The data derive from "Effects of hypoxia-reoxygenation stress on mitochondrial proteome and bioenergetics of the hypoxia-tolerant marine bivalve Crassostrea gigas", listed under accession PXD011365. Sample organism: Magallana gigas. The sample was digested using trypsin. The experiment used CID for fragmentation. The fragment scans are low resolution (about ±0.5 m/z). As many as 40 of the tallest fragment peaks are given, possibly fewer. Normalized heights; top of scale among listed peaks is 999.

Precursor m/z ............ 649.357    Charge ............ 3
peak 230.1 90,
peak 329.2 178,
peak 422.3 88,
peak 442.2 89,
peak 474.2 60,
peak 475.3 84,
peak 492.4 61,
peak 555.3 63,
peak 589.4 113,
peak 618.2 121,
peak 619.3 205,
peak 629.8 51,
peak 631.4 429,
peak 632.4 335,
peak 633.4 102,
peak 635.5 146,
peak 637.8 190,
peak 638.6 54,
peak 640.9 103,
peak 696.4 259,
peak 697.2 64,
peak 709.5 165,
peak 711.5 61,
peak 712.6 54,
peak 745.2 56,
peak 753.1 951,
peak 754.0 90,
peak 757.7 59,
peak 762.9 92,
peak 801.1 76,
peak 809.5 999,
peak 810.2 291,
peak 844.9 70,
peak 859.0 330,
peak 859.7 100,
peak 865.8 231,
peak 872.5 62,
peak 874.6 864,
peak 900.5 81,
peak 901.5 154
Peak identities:
| m/z | ion |
|---|---|
| 230.1 | b2 |
| 329.2 | b3 |
| 422.3 | y3 |
| 442.2 | b4 |
| 555.3 | b5 |
| 618.2 | y11++ |
| 619.3 | b11++ |
| 696.4 | y12++ |
| 709.5 | y6 |
| 711.5 | b6 |
| 753.1 | y13++ |
| 762.9 | b14++ |
| 809.5 | y14++ |
| 859.0 | y15++ |
| 900.5 | b16++ |
ID: DNVIIRPGQMLSVTFQK (very strong)
Theoretical neutral mass: 1945.0455 Da; Explained intensity: 49%; Cleavages seen: 8 of 16